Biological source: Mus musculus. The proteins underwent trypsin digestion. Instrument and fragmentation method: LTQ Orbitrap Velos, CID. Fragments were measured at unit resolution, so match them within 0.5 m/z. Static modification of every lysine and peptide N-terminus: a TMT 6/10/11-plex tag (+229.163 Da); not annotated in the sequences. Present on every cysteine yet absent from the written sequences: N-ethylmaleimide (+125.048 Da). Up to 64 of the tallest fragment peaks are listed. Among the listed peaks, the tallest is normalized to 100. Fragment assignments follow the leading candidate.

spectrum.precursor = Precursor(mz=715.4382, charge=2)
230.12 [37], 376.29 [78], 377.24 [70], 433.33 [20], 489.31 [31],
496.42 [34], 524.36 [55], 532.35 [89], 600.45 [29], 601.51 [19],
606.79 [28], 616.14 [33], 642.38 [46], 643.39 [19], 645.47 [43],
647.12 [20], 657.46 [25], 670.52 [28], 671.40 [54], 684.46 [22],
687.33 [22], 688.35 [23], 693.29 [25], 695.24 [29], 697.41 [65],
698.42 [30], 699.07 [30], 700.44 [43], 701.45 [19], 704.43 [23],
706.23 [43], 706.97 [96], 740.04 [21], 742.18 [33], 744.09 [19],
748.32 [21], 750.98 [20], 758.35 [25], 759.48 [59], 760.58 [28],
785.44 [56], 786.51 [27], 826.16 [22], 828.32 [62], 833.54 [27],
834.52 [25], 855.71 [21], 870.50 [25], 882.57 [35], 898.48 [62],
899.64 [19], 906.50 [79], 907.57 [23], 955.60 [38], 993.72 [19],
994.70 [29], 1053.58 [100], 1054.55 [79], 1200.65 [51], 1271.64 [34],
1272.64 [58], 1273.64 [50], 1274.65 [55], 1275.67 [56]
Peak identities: {"y1 +K": 376.29, "y3 +GV": 532.35, "y4 +L": 645.47, "y5 +N": 759.48, "y6 +F": 906.50, "y7 +F": 1053.58, "b2 +FF": 524.36, "b3 +F": 671.40, "b4 +N": 785.44, "b5 +L": 898.48, "b6 +G": 955.60, "a2": 496.42, "a5": 870.50, "p-H2O++": 706.23, "y5 isotope": 760.58, "b4 isotope": 786.51, "b5 isotope": 899.64, "y6 isotope": 907.57}
Interpretation: FFFNLGVK
Reliability: very high
Elemental formula: C66[13C]8H110N12[15N]2O14 | Share of listed intensity explained: 36% | Order not shown by the fragments: none